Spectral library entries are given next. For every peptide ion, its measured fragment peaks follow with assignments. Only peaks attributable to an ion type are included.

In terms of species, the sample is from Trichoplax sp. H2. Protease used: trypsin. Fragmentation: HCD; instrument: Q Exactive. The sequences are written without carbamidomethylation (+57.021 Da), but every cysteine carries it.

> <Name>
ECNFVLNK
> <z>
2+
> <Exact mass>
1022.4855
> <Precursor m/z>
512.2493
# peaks
72.081	266 immonium V
84.045	673 immonium E-H2O
84.081	533 immonium K-NH3
86.097	1000 immonium L/I
87.056	258 immonium N
102.055	381 a1
120.081	417 immonium F
129.102	995 y1-H2O
130.086	327 y1-NH3
133.043	67 immonium C(cam)
147.113	669 y1
185.164	43 internal VL-CO
213.160	45 internal VL
228.133	48 internal LN
234.123	171 internal NF-CO
244.128	213 y2-NH3
247.143	54 internal FV
261.155	945 y2
262.086	36 a2
262.118	184 internal NF
272.070	477 b2-H2O
290.082	107 b2
327.202	45 internal VLN
357.210	54 y3-NH3
361.187	235 internal NFV
374.239	751 y3
386.113	554 b3-H2O
473.308	590 y4
533.181	282 b4-H2O
620.376	230 y5
734.425	240 y6
P(correct): 0.99

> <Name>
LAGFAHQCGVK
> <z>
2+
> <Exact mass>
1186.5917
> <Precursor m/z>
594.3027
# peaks
84.081	417 immonium K-NH3
86.097	1000 immonium L/I
120.081	178 immonium F
129.102	604 y1-H2O
130.086	145 y1-NH3
133.042	82 immonium C(cam)
147.113	444 y1
157.133	192 a2
185.128	188 b2
242.149	172 b3
364.679	99 y6^2
502.239	404 y9^2
537.760	131 y10^2
728.354	186 y6
799.388	142 y7
1003.470	117 y9
P(correct): 0.99